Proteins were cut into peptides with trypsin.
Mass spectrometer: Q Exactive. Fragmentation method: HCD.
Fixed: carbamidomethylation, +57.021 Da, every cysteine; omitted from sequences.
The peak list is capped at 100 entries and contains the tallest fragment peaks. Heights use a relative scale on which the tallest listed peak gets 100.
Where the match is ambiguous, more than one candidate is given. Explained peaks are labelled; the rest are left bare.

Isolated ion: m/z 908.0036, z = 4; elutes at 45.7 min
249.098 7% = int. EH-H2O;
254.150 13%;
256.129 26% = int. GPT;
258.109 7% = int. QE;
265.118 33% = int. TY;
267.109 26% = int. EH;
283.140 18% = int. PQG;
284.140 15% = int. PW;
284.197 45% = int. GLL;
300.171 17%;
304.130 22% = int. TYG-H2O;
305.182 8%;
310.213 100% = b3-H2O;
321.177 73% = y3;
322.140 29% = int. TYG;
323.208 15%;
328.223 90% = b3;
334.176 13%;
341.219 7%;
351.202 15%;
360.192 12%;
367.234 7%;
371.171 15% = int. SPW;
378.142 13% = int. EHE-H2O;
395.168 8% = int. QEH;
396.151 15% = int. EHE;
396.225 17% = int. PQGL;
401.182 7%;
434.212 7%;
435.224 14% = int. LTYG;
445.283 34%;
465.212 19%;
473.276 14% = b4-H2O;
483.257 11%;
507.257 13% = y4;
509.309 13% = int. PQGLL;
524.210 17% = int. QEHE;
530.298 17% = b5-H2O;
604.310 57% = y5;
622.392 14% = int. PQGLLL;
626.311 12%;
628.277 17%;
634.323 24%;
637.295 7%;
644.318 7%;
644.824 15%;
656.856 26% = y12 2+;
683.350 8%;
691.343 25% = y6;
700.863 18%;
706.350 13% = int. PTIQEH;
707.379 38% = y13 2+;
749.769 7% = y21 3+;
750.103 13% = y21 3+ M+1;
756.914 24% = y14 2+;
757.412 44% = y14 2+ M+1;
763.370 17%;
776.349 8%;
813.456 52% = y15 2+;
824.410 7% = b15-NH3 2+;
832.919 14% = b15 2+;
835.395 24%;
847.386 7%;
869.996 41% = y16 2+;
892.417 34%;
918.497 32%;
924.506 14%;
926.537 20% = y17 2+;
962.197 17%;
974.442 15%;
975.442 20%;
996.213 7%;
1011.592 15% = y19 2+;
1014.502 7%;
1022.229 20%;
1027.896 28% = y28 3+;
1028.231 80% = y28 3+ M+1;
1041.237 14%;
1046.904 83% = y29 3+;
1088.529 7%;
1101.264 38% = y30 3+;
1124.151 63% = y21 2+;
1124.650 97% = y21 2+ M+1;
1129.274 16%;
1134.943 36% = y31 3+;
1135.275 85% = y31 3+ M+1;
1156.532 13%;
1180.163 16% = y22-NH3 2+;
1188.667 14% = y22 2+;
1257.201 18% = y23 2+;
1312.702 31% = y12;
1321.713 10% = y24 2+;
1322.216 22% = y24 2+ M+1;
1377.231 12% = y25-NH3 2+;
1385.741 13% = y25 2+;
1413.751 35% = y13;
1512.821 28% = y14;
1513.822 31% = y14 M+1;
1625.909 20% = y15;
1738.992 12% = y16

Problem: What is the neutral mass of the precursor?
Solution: Computed: 3627.985 Da. Method: (m/z − 1.00728) × 4.

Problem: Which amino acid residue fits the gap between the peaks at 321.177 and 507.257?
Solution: The separation is 186.080, consistent with tryptophan (W) at residue mass 186.079.

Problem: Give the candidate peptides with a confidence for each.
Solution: LLTYGPTIQEHEPQGLLLLVTPRPGTISPWSSK (0.99)
Likely co-fragmented peptide: TQGTIVNTASVSGLGGDWGAAFYCASK, 3+, precursor 906.77. Ions: y3 305.182, y4 465.212, y5 628.277, y9 974.442